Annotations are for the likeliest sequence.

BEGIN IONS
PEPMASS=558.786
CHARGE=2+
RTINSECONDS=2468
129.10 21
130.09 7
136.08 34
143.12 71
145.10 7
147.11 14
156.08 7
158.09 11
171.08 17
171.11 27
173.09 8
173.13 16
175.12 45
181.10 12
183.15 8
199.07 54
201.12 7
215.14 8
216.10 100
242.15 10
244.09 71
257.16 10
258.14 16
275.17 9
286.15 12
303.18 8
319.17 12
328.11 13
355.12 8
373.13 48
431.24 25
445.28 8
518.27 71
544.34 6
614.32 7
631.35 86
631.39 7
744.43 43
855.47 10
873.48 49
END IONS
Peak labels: 175.12 (y1 +R); 303.18 (y2 +Q); 431.24 (y4 +GA); 518.27 (y5 +S); 631.35 (y6 +L); 744.43 (y7 +I); 873.48 (y8 +E); 244.09 (b2 +[Carbamidomethyl]-GE); 373.13 (b3 +E); 158.09 (y1-NH3); 286.15 (y2-NH3); 614.32 (y6-NH3); 855.47 (y8-H2O); 355.12 (b3-H2O); 216.10 (a2); 173.13 (int(LS-CO)); 201.12 (int(LS)); 258.14 (int(LSG))
Assignment: [Carbamidomethyl]-GEEILSGAQR (0.65); GE[Carbamidomethyl]EILSGAQR (0.05)
The site of the modification is ambiguous.

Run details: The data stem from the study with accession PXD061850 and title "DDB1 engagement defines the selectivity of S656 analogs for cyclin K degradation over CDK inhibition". The sample derives from Homo sapiens. The study characterises S656, a molecular glue degrader that drives CRL4-dependent degradation of cyclin K, found in a phenotypic screen of primary acute myeloid leukemia specimens. Whole-proteome mass spectrometry compared OCI-AML5 cells treated for 5 hours with 8 µM S656 or DMSO vehicle in biological triplicate. Conditions of this sample: strain: OCI-AML5; material: cells. Protease: trypsin. Which instrument and fragmentation? Q Exactive HF and HCD.